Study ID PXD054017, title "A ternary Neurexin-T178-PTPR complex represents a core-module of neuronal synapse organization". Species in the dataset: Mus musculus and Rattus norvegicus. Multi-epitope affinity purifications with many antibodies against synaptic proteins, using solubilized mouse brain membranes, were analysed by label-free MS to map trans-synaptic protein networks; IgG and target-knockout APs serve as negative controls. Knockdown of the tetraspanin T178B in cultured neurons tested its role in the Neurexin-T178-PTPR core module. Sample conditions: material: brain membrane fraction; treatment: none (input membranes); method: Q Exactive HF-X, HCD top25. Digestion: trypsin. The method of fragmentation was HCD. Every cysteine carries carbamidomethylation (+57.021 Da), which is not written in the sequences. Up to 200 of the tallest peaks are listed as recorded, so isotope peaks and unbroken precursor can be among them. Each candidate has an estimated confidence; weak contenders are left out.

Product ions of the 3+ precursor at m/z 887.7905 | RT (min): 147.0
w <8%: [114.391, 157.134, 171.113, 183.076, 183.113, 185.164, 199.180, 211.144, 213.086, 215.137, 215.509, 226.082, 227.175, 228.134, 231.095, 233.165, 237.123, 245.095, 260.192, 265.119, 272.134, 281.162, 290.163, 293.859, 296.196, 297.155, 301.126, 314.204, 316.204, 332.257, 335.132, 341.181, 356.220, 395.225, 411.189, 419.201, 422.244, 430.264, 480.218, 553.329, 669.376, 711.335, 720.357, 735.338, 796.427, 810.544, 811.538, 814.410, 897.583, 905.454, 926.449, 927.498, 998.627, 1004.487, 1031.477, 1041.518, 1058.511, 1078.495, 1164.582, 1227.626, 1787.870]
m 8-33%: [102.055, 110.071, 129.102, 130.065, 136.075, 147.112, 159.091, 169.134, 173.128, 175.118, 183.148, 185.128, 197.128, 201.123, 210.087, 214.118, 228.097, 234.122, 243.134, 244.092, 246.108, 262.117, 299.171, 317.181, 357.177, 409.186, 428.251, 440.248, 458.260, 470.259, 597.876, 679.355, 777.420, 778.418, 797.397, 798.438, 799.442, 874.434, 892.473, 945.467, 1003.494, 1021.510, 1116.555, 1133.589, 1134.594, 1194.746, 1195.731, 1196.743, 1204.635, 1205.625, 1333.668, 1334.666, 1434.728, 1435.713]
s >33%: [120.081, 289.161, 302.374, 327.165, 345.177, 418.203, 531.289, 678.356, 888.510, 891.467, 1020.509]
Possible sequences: {"GSTVILNELNWTEALENVFIENR": "firm"}
Theoretical neutral mass: 2660.3446 Da
Stretches of unproven order: G1-T3, L6-L9, N10-W11
Assignments: 102.055 E immonium, 120.081 F immonium, 157.134 int AL-28, 159.091 W immonium, 173.128 int TV-28, 175.118 y1, 183.113 int TV-18, 185.128 int AL, 199.180 int IL-28, 201.123 int TV, 213.086 int TE-18, 214.118 int NV, 215.137 int EL-28, 226.082 int NE-18, 227.175 int IL, 228.097 b3-18, 228.134 int LN, 231.095 int TE, 243.134 int EL, 244.092 int NE, 245.095 int NE iso1, 246.108 b3, 272.134 y2-17, 289.161 y2, 290.163 y2 iso1, 296.196 int TVI-18, 301.126 int NW, 314.204 int TVI, 317.181 a4, 327.165 b4-18, 345.177 b4, 357.177 int LNE, 418.203 y3, 419.201 y3 iso1, 430.264 a5, 440.248 b5-18, 458.260 b5, 470.259 int ILNE, 531.289 y4, 553.329 b6-18, 678.356 y5, 679.355 y5 iso1, 777.420 y6, 778.418 y6 iso1, 796.427 b8-18, 797.397 b8-17, 874.434 y7-17, 891.467 y7, 892.473 y7 iso1, 927.498 b9, 1003.494 y8-17, 1004.487 y8-17 iso1, 1020.509 y8, 1021.510 y8 iso1, 1116.555 y9-17, 1133.589 y9, 1134.594 y9 iso1, 1204.635 y10, 1205.625 y10 iso1, 1227.626 b11, 1333.668 y11, 1334.666 y11 iso1, 1434.728 y12, 1435.713 y12 iso1
Probable co-eluting peptide: NFFPIAGLEFSELPVTSPLGIAVIK, 3+, precursor 887.17. Ions: 147.112 y1, 260.192 y2, 262.117 b2, 409.186 b3, 810.544 y8, 897.583 y9, 998.627 y10, 1194.746 y12